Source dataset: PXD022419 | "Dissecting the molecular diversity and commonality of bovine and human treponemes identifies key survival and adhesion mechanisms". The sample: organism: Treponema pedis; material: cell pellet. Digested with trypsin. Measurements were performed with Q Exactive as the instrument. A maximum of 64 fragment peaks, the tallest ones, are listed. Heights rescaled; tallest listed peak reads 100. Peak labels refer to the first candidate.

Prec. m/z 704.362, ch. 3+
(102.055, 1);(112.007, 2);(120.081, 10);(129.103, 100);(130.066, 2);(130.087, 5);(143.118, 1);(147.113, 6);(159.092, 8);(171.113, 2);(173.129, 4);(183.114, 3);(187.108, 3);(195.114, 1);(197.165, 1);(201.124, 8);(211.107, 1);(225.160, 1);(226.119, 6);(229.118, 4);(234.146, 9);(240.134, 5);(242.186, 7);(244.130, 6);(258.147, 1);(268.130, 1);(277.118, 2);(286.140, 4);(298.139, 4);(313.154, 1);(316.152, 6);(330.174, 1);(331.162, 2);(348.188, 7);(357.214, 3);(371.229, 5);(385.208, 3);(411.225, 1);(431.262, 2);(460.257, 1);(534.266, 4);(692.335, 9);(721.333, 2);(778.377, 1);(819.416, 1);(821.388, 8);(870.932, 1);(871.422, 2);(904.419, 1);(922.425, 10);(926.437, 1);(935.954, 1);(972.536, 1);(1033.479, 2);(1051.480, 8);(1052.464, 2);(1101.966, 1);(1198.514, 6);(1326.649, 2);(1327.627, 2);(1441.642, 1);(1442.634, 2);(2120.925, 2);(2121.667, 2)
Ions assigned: 147.113 [y1], 234.146 [y2], 348.188 [y3], 534.266 [y4], 692.335 [y6], 821.388 [y7], 922.425 [y8], 1051.480 [y9], 1326.649 [y11], 1441.642 [y12], 721.333 [y12^2], 870.932 [y15^2], 242.186 [b2], 371.229 [b3], 129.103 [y1-18], 130.087 [y1-17], 330.174 [y3-18], 331.162 [y3-17], 904.419 [y8-18], 926.437 [y16-18^2], 225.160 [b2-17], 298.139 [int EVS-18], 316.152 [int EVS], 357.214 [int KEV], 102.055 [imm E], 120.081 [imm F], 159.092 [imm W]
Top candidate: IKEVSIDKFETEGTWNSK (secure)
Monoisotopic mass: 2110.0582 Da; Matched intensity: 71%; Cleavages seen: 12 of 17; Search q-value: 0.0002; Protein: Flagellar filament outer layer protein FlaA (TPE_2526, S6A1Z4); Neutral mass: 2110.064 Da